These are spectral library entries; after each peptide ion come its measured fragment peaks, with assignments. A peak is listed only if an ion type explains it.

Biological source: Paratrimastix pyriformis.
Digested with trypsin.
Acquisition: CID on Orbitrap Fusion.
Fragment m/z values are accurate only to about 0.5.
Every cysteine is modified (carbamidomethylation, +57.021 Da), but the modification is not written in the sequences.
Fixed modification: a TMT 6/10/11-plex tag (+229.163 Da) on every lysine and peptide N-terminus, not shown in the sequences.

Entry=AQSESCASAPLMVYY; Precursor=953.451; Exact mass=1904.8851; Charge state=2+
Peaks
m/z 1121.66 intensidad 100 (b9)
m/z 785.41 intensidad 63 (y6)
m/z 1050.49 intensidad 14 (b8)
m/z 856.42 intensidad 12 (y7)
m/z 1462.79 intensidad 9 (b12)
m/z 1103.55 intensidad 8 (b9-H2O)
m/z 963.35 intensidad 7 (b7)
m/z 1331.88 intensidad 7 (b11)
m/z 892.44 intensidad 6 (b6)
m/z 1561.84 intensidad 5 (b13)
m/z 345.23 intensidad 4 (y2)
m/z 444.22 intensidad 4 (y3)
m/z 645.30 intensidad 3 (b4)
m/z 943.59 intensidad 3 (y8)
m/z 575.30 intensidad 2 (y4)
m/z 864.44 intensidad 2 (a6)
m/z 1051.37 intensidad 2 (b8 iso1)
m/z 767.39 intensidad 2 (y6-H2O)
m/z 1562.65 intensidad 1 (b13 iso1)
Conf.: very strong

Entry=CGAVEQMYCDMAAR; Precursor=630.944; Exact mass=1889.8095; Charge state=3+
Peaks
m/z 503.54 intensidad 100 (b7(2+))
m/z 723.00 intensidad 91 (y12(2+))
m/z 823.66 intensidad 76 (b12(2+))
m/z 585.08 intensidad 58 (b8(2+))
m/z 874.45 intensidad 49 (b6)
m/z 617.31 intensidad 41 (b4)
m/z 563.26 intensidad 35 (y5)
m/z 443.87 intensidad 33 (y7(2+))
m/z 490.38 intensidad 30 (a3)
m/z 875.46 intensidad 22 (b6 iso1)
m/z 317.31 intensidad 22 (y3)
m/z 509.35 intensidad 20 (y8(2+))
m/z 1005.52 intensidad 20 (b7)
m/z 746.32 intensidad 19 (b5)
m/z 518.27 intensidad 17 (b3)
m/z 246.22 intensidad 16 (y2)
m/z 1017.45 intensidad 14 (y8)
m/z 564.36 intensidad 11 (y5 iso1)
m/z 1006.37 intensidad 11 (b7 iso1)
Conf.: very strong